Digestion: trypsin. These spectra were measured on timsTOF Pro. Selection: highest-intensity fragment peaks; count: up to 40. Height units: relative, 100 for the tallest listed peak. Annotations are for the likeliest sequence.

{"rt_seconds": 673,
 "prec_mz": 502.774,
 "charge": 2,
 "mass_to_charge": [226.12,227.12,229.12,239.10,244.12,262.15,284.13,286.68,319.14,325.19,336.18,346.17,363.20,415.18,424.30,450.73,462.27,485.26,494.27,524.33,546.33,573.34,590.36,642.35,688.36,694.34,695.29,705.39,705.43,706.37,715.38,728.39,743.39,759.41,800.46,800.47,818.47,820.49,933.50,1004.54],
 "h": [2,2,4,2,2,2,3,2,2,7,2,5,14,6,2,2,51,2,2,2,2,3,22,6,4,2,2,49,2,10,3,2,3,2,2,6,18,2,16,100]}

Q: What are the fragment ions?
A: 229.12 DI internal; 262.15 y2; 286.68 y5-H2O^2; 346.17 y3-NH3; 363.20 y3; 415.18 b4; 462.27 y4; 573.34 y5-NH3; 590.36 y5; 642.35 b6; 688.36 y6-NH3; 705.39 y6; 743.39 b7; 800.46 y7-H2O; 818.47 y7; 933.50 y8; 1004.54 precursor

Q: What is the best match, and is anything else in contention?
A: ADIDKVTSR, confident

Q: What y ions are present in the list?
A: y2, y3, y4, y5, y6, y7 and y8.

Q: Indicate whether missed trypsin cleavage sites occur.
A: The number of missed sites is 1: after K5.

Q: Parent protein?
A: DUF922 domain-containing protein (BruAb1_1033, Q57DA2), residues 158 to 166.

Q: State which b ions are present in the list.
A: b4, b6 and b7.